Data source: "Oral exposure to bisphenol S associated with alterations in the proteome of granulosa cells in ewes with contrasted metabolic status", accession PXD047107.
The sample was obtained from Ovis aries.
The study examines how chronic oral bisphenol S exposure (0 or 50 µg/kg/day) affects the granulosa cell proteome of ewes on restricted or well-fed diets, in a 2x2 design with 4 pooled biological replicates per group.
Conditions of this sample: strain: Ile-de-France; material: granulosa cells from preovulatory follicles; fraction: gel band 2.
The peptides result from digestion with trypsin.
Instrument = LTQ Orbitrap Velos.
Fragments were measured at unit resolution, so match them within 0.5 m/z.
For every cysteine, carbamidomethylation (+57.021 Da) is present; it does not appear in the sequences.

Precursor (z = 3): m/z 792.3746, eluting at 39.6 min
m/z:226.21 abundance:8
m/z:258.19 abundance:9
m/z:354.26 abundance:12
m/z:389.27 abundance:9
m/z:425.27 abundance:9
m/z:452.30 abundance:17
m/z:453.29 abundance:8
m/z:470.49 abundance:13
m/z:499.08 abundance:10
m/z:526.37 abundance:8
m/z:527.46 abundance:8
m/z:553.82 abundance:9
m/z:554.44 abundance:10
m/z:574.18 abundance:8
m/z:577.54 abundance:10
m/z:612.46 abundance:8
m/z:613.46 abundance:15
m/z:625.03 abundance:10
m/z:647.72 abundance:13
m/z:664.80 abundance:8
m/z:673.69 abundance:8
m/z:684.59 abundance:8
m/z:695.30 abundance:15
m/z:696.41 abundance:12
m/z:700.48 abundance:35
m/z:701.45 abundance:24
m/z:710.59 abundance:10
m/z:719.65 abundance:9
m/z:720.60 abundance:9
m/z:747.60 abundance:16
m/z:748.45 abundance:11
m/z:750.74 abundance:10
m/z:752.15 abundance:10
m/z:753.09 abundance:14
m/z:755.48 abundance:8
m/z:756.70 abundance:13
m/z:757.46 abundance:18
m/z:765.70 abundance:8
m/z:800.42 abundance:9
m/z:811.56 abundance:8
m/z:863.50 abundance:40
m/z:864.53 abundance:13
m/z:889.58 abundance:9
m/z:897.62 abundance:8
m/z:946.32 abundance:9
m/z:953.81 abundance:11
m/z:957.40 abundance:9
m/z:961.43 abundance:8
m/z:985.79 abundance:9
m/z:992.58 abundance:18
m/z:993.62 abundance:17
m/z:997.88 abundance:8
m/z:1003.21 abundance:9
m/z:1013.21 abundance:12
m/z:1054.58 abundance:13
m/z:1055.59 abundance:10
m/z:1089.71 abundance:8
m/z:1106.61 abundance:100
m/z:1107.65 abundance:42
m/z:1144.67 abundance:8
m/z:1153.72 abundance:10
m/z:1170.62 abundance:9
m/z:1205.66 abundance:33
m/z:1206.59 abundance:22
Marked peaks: 389.27 -> y3, 526.37 -> y4, 613.46 -> y5, 700.48 -> y6, 863.50 -> y7, 992.58 -> y8, 1106.61 -> y9, 553.82 -> y9²⁺, 1205.66 -> y10, 889.58 -> y15²⁺, 953.81 -> y16²⁺, 1003.21 -> y17²⁺, 1170.62 -> b10, 258.19 -> y2-H2O, 226.21 -> b2-NH3, 354.26 -> b3-NH3, 452.30 -> b4-H2O, 1054.58 -> b9-NH3, 864.53 -> y7 13C, 1055.59 -> b9-NH3 13C, 1107.65 -> y9 13C, 1206.59 -> y10 13C
Putative peptide: QNQVKDN[Deamidated]ENVVNEYSSHLEK
Match confidence: moderate
Alternatives: QNQVKDNEN[Deamidated]VVNEYSSHLEK - very weak
Localization is not certain.
Measured neutral mass: 2374.102 Da